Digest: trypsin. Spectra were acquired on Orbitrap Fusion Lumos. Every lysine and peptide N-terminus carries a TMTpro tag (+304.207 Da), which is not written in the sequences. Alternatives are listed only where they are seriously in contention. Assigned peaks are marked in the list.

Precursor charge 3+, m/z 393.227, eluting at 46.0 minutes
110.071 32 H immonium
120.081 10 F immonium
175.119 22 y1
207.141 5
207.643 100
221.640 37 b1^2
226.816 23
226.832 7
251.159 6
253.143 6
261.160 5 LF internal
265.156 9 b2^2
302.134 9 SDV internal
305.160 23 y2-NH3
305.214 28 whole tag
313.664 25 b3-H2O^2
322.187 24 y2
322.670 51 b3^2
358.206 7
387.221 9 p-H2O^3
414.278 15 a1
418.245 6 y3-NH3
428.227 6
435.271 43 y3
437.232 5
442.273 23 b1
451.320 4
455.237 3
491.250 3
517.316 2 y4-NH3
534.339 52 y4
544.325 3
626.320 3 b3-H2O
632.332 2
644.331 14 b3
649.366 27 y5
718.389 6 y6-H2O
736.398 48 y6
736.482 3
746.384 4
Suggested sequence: HSDVLFR
Est. probability: 0.99
Other candidates: none
Mods: only the fixed ones; Calculated mass: 1176.6576 Da; Matched intensity: 74%; Backbone bonds with an ion: 6 of 6; Observed mass: 1176.659 Da